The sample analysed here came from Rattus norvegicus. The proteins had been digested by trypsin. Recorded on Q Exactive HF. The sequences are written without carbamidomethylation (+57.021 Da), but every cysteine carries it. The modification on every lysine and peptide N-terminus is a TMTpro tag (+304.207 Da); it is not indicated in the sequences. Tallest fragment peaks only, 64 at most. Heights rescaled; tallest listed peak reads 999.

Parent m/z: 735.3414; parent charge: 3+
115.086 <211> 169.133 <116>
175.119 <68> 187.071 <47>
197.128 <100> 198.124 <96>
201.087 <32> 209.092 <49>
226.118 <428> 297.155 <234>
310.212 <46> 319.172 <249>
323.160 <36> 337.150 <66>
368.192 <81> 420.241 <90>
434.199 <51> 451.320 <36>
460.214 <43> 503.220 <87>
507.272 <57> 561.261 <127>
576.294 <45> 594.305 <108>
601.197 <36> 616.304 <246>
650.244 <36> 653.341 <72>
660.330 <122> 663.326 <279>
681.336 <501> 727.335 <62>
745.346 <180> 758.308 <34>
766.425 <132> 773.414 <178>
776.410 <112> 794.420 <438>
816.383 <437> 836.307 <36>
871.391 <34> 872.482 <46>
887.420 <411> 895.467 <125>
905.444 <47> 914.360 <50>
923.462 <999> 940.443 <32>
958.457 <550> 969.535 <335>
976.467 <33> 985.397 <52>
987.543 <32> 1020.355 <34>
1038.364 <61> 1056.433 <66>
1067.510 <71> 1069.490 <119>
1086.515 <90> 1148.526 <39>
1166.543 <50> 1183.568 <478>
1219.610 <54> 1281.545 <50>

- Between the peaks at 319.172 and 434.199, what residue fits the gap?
  The peaks are 115.027 apart, matching aspartate (D) with residue mass 115.027.

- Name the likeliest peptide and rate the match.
  DSSSLEPQAAAELS[Phospho]DSGR
Certainty: 99%

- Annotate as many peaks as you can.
  175.12 → y1
198.12 → internal PQ-CO
201.09 → internal AE
209.09 → y4-NH3 2+
226.12 → internal PQ
297.16 → internal PQA
319.17 → y3
368.19 → internal PQAA
420.24 → b1
434.20 → y4
503.22 → y5-H3PO4
507.27 → b2
576.29 → b3-H2O
594.31 → b3
601.20 → y5
616.30 → y6-H3PO4
653.34 → a4
663.33 → b4-H2O
681.34 → b4
745.35 → y7-H3PO4
766.43 → a5
776.41 → b5-H2O
794.42 → b5
816.38 → y8-H3PO4
887.42 → y9-H3PO4
895.47 → a6
905.44 → b6-H2O
914.36 → y8
923.46 → b6
958.46 → y10-H3PO4
985.40 → y9
1056.43 → y10
1086.52 → y11-H3PO4
1183.57 → y12-H3PO4
1219.61 → b9
1281.55 → y12

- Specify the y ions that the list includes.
  y1, y3, y4, y5, y8, y9, y10 and y12.

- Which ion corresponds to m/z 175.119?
  m/z 175.119 is assigned as y1, that is, the last residue (R), charge 1+.